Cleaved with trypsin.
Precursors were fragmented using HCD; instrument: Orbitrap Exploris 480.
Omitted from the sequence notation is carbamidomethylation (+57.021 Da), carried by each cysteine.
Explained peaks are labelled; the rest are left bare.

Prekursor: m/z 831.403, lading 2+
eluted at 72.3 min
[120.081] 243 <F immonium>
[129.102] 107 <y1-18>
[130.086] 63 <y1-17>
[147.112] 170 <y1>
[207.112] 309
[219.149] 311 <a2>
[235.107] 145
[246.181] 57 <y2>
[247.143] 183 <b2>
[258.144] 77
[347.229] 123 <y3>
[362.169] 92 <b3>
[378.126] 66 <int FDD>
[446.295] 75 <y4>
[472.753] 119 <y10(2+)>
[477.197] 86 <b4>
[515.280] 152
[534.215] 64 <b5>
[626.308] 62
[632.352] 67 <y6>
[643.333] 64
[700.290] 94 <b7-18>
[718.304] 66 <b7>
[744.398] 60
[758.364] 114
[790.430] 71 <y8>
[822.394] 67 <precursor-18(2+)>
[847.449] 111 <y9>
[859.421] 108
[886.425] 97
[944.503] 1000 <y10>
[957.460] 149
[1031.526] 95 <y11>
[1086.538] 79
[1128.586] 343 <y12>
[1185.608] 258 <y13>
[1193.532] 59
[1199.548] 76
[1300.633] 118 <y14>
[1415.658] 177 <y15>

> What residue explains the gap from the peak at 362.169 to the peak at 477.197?
With a residue mass of 115.027, aspartate (D) matches the gap of 115.028.

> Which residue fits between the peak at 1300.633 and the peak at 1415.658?
Observed 115.025, residue mass 115.027, matched to aspartate (D).

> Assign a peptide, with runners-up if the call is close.
#1 VFDDGPSPGGTADVTVK: firm, 99%
Likely co-fragmented peptide: SFTDEQLDKEVNGAAQDQPDGVK (3+), giving 235.107 b2 | 515.280 y5 | 758.364 y7 | 886.425 y8 | 957.460 y9 | 1193.532 b10